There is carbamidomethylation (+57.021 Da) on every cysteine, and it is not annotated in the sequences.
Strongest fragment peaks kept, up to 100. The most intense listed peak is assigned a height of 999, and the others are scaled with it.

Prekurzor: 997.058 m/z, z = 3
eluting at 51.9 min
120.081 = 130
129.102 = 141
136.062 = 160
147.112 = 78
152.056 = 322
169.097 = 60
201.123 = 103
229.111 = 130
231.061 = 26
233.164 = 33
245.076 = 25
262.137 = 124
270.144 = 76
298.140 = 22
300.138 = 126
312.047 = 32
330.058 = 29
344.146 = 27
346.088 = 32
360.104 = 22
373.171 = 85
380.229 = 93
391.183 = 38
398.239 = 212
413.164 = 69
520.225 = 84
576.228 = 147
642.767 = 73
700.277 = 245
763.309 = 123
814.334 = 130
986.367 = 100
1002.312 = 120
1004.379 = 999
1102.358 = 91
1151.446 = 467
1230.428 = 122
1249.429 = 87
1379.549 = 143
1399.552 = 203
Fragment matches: 147.112 is y1 | 262.137 is y2 | 391.183 is y3 | 520.225 is y4 | 763.309 is y6 | 1102.358 is y9 | 1249.429 is y10 | 398.239 is b4 | 642.767 is b12²⁺ | 1399.552 is b13 | 700.277 is b13²⁺ | 814.334 is b15²⁺ | 129.102 is y1-H2O | 373.171 is y3-H2O | 1004.379 is y9-H3PO4 | 1151.446 is y10-H3PO4 | 576.228 is y10-H3PO4²⁺ | 1379.549 is y12-H3PO4 | 380.229 is b4-H2O | 169.097 is PA internal | 231.061 is DD internal | 245.076 is ED internal | 270.144 is PAT internal | 298.140 is PAE internal | 344.146 is DDI internal | 346.088 is DDD internal | 360.104 is EDD internal | 413.164 is PAED internal | 120.081 is immonium F
Interpretation: KPATPAEDDEDDDIDLFGS(ph)DNEEEDK
Confidence: 90%
Modifications: phosphorylation on S19 | Monoisotopic mass: 2988.1557 Da | Intensity explained: 76% | From protein: Elongation factor 1-delta (EEF1D, P29692) | Position in protein: 144-169 | Species: Homo sapiens

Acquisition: The sample under study is from Homo sapiens. Urea lysis, trypsin digestion, Oasis HLB desalting, TiO2 phosphopeptide enrichment; LC-MS/MS on Dionex UltiMate 3000 with Q Exactive Plus, 60 min gradient, data-dependent HCD acquisition. Sample details: material: cancer cell line. Proteolysis was carried out with trypsin. The experiment used Q Exactive Plus as its mass spectrometer.